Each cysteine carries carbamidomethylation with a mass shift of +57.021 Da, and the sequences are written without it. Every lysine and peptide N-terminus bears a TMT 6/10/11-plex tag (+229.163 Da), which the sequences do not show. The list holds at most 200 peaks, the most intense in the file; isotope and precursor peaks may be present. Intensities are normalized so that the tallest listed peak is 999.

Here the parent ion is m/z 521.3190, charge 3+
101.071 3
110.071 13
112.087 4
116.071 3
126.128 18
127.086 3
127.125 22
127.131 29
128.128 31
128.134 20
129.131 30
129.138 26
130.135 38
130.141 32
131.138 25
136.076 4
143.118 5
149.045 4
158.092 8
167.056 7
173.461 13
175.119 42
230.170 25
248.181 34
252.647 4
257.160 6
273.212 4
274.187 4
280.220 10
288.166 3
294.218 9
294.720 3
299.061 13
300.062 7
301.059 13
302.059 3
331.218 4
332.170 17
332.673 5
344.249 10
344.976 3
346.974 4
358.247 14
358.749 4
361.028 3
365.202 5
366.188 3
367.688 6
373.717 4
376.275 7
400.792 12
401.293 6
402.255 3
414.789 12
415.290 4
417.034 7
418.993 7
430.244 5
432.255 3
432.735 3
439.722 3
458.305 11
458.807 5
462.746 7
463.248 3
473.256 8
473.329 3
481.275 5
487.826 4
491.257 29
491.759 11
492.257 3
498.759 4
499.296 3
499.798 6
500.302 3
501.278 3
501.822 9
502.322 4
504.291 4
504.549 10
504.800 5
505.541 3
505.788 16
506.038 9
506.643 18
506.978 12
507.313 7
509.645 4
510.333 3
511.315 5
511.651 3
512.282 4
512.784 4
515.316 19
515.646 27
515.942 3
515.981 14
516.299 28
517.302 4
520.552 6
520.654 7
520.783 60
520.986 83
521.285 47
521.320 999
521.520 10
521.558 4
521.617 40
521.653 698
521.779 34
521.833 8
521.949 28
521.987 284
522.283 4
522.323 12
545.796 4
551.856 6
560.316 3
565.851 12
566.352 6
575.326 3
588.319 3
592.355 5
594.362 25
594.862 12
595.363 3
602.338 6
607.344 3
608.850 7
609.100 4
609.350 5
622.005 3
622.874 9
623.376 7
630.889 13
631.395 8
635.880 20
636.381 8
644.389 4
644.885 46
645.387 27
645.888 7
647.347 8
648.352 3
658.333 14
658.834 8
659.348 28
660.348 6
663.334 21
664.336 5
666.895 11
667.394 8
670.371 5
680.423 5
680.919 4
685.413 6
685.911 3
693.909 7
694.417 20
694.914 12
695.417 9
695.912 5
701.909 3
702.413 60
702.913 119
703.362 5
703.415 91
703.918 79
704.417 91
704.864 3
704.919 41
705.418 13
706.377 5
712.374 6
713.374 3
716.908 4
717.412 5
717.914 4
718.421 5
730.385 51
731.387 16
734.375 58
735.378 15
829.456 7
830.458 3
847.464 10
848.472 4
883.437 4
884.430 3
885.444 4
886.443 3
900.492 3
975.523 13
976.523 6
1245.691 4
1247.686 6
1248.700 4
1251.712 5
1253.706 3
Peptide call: KQLSSQGTVR
Estimated probability: 0.99
Competing matches: none
Mods: only the fixed ones
Molecular formula: C61[13C]8H122N18[15N]2O20
Precursor error: -0.1 ppm
Intensity explained: 41%
Cleavages seen: 9 of 9
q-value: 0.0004
Source protein: E3 ubiquitin-protein ligase makorin-2 (MKRN2, Q9H000)
Organism: Homo sapiens
Order not shown by the fragments: none
Ion assignments:
immonium Q: 101.071
immonium R-NH3: 112.087
tag reporter: 126.128
tag reporter: 127.125
tag reporter: 127.131
tag reporter: 128.128
tag reporter: 128.134
tag reporter: 129.131
tag reporter: 129.138
tag reporter: 130.135
tag reporter: 130.141
tag reporter: 131.138
y1-NH3: 158.092
y1: 175.119
cleaved tag: 230.170
y2-NH3: 257.160
y2: 274.187
b1++: 294.218
b1++ M+1: 294.720
b2++: 358.247
b2++ M+1: 358.749
b3++: 414.789
b3++ M+1: 415.290
y4: 432.255
b4++: 458.305
b4++ M+1: 458.807
b5++: 501.822
b5++ M+1: 502.322
p-H2O+++: 515.316
p-NH3+++: 515.646
p-NH3+++ M+1: 515.981
p+++: 521.320
y5: 560.316
b6++: 565.851
b6++ M+1: 566.352
b7++: 594.362
b7++ M+1: 594.862
b7++ M+2: 595.363
b8-H2O++: 635.880
b8-H2O++ M+1: 636.381
b8++: 644.885
b8++ M+1: 645.387
b8++ M+2: 645.888
y6: 647.347
y6 M+1: 648.352
b9-H2O++: 685.413
b9-H2O++ M+1: 685.911
b9++: 694.417
b9++ M+1: 694.914
b9++ M+2: 695.417
y7: 734.375
y7 M+1: 735.378
y8-H2O: 829.456
y8-H2O M+1: 830.458
y8: 847.464
y8 M+1: 848.472
y9: 975.523
y9 M+1: 976.523

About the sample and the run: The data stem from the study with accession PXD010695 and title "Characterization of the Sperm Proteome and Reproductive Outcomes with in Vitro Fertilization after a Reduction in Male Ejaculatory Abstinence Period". The biological source of the sample is Homo sapiens. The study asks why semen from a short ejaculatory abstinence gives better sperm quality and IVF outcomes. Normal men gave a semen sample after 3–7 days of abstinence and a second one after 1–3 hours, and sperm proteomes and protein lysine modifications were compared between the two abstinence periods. Experimental condition: material: sperm from semen; clinical group: normal. The peptides result from digestion with trypsin. MS2 spectra: HCD, acquired on Orbitrap Fusion.